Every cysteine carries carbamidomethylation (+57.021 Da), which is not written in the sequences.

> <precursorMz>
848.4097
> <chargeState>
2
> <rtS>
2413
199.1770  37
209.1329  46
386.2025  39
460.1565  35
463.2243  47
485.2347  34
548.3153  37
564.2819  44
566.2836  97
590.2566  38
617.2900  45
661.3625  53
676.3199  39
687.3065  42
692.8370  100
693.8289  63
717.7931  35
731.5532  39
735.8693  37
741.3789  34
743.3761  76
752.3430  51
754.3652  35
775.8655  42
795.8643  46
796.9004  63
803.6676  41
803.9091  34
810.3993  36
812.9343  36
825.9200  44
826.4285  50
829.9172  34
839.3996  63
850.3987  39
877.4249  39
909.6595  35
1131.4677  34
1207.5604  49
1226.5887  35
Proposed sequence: (-17.03)-QTHLQDLSEATQDVK
Confidence: strong
Other contenders: -
Intensity explained: 16%
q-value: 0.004
Order not fixed by the main ion series: Q1-L4, Q5-L7, S8-E9, A10-T11, Q12-K15
Annotated peaks:
m/z 463.2243: b4
m/z 617.2900: y11++
m/z 661.3625: y6
m/z 839.3996: precursor-H2O++
m/z 877.4249: y8
m/z 1207.5604: b11

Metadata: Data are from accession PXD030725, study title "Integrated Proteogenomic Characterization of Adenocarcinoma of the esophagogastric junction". This sample is of Homo sapiens origin. Sample conditions: material: esophagogastric junction tissue. The proteins had been digested by trypsin. The instrument was autoflex.